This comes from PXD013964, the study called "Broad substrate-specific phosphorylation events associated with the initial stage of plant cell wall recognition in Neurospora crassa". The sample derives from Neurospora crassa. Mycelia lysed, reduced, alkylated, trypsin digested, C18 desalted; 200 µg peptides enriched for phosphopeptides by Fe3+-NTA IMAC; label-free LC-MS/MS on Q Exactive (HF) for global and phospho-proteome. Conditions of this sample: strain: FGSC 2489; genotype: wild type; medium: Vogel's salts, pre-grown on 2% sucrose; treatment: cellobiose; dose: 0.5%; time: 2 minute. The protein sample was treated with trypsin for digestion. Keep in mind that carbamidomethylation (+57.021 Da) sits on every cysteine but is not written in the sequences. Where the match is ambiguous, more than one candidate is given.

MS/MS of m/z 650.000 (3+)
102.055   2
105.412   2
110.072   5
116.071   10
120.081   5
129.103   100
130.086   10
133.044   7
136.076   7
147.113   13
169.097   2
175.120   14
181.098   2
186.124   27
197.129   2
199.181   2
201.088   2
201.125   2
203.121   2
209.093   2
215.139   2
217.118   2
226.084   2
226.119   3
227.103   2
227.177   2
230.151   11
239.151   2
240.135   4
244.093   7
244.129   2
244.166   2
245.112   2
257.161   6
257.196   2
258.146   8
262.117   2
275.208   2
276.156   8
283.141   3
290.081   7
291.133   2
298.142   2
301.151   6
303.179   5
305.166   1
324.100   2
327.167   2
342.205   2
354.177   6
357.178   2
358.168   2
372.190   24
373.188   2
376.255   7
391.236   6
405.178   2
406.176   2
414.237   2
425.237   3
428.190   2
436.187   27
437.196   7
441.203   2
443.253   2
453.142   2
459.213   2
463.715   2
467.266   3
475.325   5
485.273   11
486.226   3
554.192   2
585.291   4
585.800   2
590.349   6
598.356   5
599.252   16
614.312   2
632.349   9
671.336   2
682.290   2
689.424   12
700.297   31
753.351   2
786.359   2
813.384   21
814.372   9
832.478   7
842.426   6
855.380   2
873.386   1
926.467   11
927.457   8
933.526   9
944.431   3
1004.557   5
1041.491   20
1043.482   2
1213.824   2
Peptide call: IGKGDAEDSAATE[+14.0157]VDVTKK
Certainty: probable, 90%
Other candidates: none found
Elemental formula: C81H138N22O33 | Monoisotopic mass: 1946.9797 Da | Intensity explained: 32% | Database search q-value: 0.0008 | Protein match: Large ribosomal subunit protein uL3 (rpl-3, P59671) | Precursor neutral mass: 1946.978 Da | Residues whose order the peaks leave open: I1-E7
Peak labels: y1 (147.113) | y2 (275.208) | y3 (376.255) | y4 (475.325) | y5 (590.349) | y6 (689.424) | y7 (832.478) | y8 (933.526) | y8²⁺ (467.266) | y9 (1004.557) | b7 (671.336) | b8 (786.359) | b9 (873.386) | b9²⁺ (437.196) | b10 (944.431) | y1-H2O (129.103) | y1-NH3 (130.086) | y2-H2O (257.196) | b7-H2O²⁺ (327.167) | b9-H2O (855.380) | b9-H2O²⁺ (428.190) | b10-H2O²⁺ (463.715) | immonium E (102.055)